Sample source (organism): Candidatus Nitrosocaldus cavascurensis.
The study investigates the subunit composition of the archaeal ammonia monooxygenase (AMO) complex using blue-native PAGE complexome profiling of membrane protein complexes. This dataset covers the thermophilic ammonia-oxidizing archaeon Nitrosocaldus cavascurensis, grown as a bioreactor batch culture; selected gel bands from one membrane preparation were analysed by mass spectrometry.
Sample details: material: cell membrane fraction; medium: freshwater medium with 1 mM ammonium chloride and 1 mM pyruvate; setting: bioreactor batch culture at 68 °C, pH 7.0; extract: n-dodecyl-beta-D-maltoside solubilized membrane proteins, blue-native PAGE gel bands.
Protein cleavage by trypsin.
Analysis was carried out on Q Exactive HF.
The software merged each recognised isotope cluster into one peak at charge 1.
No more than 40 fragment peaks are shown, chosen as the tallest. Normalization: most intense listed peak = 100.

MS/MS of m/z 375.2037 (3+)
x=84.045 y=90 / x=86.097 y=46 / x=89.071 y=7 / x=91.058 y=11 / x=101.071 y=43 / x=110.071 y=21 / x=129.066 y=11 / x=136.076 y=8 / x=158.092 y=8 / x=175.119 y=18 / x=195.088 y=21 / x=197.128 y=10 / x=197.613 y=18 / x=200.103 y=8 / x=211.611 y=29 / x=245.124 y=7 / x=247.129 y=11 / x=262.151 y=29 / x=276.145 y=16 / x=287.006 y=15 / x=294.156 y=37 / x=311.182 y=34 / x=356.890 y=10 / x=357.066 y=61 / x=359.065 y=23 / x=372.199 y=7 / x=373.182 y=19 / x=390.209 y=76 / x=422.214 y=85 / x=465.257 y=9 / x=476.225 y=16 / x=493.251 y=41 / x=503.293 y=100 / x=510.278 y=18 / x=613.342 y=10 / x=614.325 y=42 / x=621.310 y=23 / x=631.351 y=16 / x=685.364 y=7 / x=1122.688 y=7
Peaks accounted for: [(84.045, "immonium Q-NH3"), (86.097, "immonium L/I"), (101.071, "immonium Q"), (110.071, "immonium H"), (158.092, "y1-NH3"), (175.119, "y1"), (195.088, "b2"), (200.103, "internal-QA"), (211.611, "b4^2"), (245.124, "y2-NH3"), (247.129, "b5^2"), (262.151, "y2"), (276.145, "b3-H2O"), (294.156, "b3"), (372.199, "y3-H2O"), (373.182, "y3-NH3"), (390.209, "y3"), (422.214, "b4"), (465.257, "y8^2"), (476.225, "b5-NH3"), (493.251, "b5"), (503.293, "y4"), (613.342, "y5-H2O"), (614.325, "y5-NH3"), (621.310, "b6"), (631.351, "y5"), (685.364, "y6-NH3")]
First choice: HGVQAQLQSR
Probability: 99%
Chemical formula: C46H78N18O15; Precursor error: -0.1 ppm; Intensity explained: 78%; Bond coverage: 8 of 9; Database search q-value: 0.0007; Protein: Ammonia monooxygenase subunit B (amoB, A0A2I7UGI0); Protein positions: 31-40; Organism: Candidatus Nitrosocaldus; Peptide ends: one end was not made by the enzyme